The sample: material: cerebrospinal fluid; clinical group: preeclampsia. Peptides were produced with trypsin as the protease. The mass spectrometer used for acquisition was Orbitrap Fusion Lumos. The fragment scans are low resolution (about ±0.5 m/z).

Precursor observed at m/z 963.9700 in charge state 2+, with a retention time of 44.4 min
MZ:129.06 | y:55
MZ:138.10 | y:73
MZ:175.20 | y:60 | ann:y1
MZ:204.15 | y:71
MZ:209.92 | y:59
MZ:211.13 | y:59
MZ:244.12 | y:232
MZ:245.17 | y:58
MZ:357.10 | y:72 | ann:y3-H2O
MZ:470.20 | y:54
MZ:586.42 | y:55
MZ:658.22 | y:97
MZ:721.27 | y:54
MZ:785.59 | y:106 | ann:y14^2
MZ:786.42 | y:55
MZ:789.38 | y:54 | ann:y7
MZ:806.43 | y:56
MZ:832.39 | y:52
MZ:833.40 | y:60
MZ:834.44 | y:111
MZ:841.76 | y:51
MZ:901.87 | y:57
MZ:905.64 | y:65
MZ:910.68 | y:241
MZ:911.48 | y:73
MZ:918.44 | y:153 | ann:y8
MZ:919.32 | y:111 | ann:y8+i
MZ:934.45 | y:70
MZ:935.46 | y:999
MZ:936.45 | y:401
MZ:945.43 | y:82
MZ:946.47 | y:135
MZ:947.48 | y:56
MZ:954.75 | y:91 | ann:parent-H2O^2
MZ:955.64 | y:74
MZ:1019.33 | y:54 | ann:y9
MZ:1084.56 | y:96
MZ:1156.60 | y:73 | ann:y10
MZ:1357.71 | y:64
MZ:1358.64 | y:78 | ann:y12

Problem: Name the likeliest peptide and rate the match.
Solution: IMLPNAMHTEAEDVSLR
Match probability: 99%